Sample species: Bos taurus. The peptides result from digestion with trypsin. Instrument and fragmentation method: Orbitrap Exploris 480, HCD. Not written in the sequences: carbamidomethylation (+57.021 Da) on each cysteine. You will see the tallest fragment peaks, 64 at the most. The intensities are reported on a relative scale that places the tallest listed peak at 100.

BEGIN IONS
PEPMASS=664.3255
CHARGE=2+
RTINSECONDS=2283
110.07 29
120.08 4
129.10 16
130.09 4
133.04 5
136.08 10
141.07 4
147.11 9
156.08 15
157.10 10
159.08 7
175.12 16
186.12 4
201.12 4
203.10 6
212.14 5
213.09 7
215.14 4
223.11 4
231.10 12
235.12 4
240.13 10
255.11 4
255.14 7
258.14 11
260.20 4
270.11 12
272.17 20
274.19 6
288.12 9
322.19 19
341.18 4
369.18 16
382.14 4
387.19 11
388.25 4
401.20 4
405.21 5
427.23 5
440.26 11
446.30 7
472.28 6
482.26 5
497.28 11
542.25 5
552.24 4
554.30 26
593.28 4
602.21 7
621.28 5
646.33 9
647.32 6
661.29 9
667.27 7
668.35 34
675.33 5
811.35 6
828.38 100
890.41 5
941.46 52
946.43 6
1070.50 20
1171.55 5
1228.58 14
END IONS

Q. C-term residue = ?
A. The residue is arginine (R).

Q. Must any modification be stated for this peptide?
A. Modifications to report: none.

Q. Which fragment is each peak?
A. 175.12 [y1 +R]; 272.17 [y2 +P]; 440.26 [y4 +PA]; 497.28 [y5 +G]; 554.30 [y6 +G]; 668.35 [y7 +N]; 828.38 [y8 +C]; 941.46 [y9 +I]; 1070.50 [y10 +E]; 1171.55 [y11 +T]; 1228.58 [y12 +G]; 157.10 [b2 +VG]; 258.14 [b3 +T]; 387.19 [b4 +E]; 255.14 [y2-NH3]; 811.35 [y8-NH3]; 240.13 [b3-H2O]; 369.18 [b4-H2O]; 482.26 [b5-H2O]; 129.10 [a2]; 141.07 [int(GT-H2O)]; 159.08 [int(GT)]; 203.10 [int(TE-CO)]; 213.09 [int(TE-H2O)]; 231.10 [int(TE)]; 270.11 [int(GTE-H2O)]; 288.12 [int(GTE)]; 401.20 [int(GTEI)]; 133.04 [imm. C(cam)]

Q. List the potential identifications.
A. VGTEICNGGPAPR
Confidence: very strong, 99%

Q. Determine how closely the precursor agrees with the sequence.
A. The error is +1.1 ppm, given a calculated m/z of 664.3248.